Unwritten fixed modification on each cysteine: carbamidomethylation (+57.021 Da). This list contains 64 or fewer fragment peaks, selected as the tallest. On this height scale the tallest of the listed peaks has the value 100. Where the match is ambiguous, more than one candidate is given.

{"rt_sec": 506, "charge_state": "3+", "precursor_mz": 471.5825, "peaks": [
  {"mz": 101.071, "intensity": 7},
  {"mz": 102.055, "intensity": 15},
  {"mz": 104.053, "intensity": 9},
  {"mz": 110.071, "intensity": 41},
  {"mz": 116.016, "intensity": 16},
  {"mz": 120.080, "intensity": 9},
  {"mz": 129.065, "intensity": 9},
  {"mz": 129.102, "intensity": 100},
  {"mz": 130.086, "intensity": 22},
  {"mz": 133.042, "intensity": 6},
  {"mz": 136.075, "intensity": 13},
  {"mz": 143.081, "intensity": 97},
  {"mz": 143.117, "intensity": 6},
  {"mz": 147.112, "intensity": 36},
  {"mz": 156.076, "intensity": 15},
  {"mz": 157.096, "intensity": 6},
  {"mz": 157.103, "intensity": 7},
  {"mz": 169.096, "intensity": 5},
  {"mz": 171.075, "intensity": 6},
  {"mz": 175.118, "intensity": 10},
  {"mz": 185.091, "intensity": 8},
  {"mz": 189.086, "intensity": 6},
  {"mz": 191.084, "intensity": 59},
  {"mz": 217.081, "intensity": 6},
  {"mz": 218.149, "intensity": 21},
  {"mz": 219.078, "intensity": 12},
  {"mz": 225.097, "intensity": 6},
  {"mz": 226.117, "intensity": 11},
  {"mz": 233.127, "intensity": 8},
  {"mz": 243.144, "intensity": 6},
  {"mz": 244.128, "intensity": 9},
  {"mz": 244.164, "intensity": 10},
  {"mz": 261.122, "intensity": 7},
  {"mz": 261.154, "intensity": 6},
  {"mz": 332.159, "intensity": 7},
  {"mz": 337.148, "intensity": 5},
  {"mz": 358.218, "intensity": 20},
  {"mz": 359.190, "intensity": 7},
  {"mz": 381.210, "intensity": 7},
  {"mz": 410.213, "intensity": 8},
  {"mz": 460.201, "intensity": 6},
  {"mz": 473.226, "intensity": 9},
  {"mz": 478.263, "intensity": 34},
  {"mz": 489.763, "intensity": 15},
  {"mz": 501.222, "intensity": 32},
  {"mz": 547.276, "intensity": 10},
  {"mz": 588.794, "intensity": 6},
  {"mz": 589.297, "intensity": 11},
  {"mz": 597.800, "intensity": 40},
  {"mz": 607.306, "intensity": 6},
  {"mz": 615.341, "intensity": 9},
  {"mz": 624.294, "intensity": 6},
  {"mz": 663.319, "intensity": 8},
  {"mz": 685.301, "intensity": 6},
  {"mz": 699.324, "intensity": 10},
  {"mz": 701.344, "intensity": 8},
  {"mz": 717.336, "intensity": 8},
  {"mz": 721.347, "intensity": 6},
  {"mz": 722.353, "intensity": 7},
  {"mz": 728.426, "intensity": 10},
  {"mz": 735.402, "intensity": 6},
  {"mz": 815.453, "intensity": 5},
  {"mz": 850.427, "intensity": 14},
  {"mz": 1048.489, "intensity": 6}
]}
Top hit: RSPCPSLENKPK (confidence 90%)
Modifications: only the fixed ones
Theoretical neutral mass: 1411.7242 Da
Precursor error: +1.1 ppm
Share of listed intensity explained: 28%
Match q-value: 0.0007
Precursor neutral mass: 1411.726 Da
Peak labels: immonium E 102.055, y1-18 129.102, y1-17 130.086, immonium C(cam) 133.042, y1 147.112, y2 244.164, a4 473.226, b4 501.222, y5 615.341, b6 685.301, y6 728.426, y7 815.453
Probably mixed in: SMTDKDKEPYAK, charge 3, m/z 471.56; its peaks: y2 218.149, b2 219.078, y3 381.210, y4 478.263, y5 607.306, y6 735.402, y7 850.427

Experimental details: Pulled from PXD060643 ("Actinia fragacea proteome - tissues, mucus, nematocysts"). The biological source of the sample is Actinia fragacea. Sample conditions: extract: SDT buffer protein extract, trypsin digest. Proteins were cut into peptides with trypsin. Measured on Q Exactive HF.